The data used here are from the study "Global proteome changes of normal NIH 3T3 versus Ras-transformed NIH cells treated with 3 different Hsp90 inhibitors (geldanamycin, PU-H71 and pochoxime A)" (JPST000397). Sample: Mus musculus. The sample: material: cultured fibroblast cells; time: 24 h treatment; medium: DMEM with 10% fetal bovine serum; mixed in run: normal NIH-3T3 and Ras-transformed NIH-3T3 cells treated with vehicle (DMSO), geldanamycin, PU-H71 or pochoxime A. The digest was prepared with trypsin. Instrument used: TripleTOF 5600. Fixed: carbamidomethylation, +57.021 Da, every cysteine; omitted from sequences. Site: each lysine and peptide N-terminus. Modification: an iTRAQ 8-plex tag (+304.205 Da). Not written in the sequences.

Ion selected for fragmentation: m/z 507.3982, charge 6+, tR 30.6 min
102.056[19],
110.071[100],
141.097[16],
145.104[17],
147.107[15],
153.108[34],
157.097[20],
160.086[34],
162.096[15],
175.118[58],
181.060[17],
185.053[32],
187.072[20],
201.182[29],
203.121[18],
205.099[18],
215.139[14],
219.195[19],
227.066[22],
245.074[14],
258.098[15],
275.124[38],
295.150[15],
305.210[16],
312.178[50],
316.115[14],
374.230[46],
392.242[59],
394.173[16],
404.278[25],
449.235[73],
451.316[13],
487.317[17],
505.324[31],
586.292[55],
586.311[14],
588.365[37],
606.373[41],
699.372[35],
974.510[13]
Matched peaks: y1+ +R 175.12; y2+ +H 312.18; y3+ +H 449.24; y4+ +H 586.29; y5+ +L 699.37; b1+ +S 392.24; b2+ +L 505.32; b3+ +T 606.37; y2-NH3+ 295.15; b2-H2O+ 487.32; b3-H2O+ 588.37; int. GE 187.07; int. LT 215.14; int. ED-H2O 227.07; int. ED 245.07; int. HH 275.12; int. GEE 316.12; immonium E 102.06; immonium H 110.07; intact tag 305.21
Assignment: SLTMVEDNEDDDEDGEELLHHHR
Certainty: 90%
PTMs: only the fixed ones
Elemental formula: C117[13C]7H191N36[15N]O50S
Precursor mass error: -0.4 ppm
Matched intensity: 63%
Backbone bonds with an ion: 8 of 22
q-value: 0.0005
Observed mass: 3038.346 Da
Residues the ladder does not order: M4-L18